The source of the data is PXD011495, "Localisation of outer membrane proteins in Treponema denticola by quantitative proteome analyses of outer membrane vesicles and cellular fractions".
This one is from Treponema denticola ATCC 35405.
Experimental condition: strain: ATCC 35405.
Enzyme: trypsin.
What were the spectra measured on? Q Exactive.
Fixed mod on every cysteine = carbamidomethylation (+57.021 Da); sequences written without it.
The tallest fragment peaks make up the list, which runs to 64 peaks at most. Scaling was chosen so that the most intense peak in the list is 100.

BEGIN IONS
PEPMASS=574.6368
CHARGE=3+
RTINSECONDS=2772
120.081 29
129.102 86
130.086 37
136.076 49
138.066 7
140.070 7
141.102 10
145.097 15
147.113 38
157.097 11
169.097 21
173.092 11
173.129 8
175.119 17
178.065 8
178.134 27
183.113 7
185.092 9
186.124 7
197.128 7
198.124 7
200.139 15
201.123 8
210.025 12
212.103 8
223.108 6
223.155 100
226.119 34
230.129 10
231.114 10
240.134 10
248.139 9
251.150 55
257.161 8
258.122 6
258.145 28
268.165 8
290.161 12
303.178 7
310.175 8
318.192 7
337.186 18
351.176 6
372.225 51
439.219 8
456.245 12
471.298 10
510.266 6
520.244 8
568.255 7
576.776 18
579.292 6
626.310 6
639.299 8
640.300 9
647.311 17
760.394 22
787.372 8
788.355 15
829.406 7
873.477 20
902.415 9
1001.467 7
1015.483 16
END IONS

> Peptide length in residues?
Peptide length = 15 residues.

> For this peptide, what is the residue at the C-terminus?
Lysine, i.e. K.

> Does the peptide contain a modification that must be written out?
No, there is none to report.

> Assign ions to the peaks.
y1 +K (147.11), y3 +PQ (372.23), b2 +HI (251.15), b5 +TAS (510.27), b7 +YD (788.36), b9 +LN (1015.48), b10^2 +H (576.78), b11^2 +V (626.31), y1-H2O (129.10), y1-NH3 (130.09), y2-H2O (257.16), y2-NH3 (258.15), a2 (223.16), internal TA-CO (145.10), internal TA (173.09), internal VP (197.13), internal PQ-CO (198.12), internal PQ (226.12), internal NHV (351.18), imm(Y) (136.08)

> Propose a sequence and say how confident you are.
HITASYDLNHVVPQK
Confidence: 99%

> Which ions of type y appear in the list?
y1 and y3.

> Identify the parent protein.
OmpA family protein (TDE_0664, Q73PY1), residues 199 to 213.